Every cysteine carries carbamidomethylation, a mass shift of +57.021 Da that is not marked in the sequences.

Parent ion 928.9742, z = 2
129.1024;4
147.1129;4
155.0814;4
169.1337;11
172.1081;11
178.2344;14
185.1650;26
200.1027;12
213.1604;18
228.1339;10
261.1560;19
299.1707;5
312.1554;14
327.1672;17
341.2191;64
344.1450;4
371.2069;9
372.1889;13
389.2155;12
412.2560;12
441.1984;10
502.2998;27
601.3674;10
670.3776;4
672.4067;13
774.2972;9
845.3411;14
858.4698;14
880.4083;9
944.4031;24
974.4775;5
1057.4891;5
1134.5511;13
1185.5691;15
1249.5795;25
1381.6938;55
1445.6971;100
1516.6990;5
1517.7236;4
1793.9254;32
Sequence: LVQAPVDEM[+15.9949]GEAVIQNK
Assignment confidence: 99%
Molecular formula: C79H133N21O28S | Calculated mass: 1855.9350 Da | Precursor error: -0.6 ppm | Explained intensity: 75% | Bonds covered: 12 of 16 | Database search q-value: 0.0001 | Precursor neutral mass: 1855.934 Da | Order taken from the database: L1-V2, P5-V6, E8-M9, G10-E11
Ions assigned:
129.1024  y1-H2O
147.1129  y1
172.1081  internal QA-CO
185.1650  a2
200.1027  internal QA
213.1604  b2
228.1339  internal VQ
261.1560  y2
299.1707  internal VQA
312.1554  internal PVD
341.2191  b3
344.1450  internal VDE
371.2069  y3-H2O
372.1889  y3-NH3
389.2155  y3
412.2560  b4
441.1984  internal PVDE
502.2998  y4
601.3674  y5
672.4067  y6
858.4698  y8
1134.5511  y10
1249.5795  y11
1381.6938  y13-CH4SO
1445.6971  y13

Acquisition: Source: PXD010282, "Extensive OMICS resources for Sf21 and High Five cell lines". Species in the dataset: Spodoptera frugiperda and Trichoplusia ni. Sample conditions: strain: High Five; material: cells; extract: tryptic peptides, high pH reversed-phase prefractionated; method: MaxQuant Andromeda peak list, HCD FTMS. Peptides were generated by digestion with trypsin. Multiply charged fragments may be listed at their singly charged m/z, since the data were charge-deconvoluted.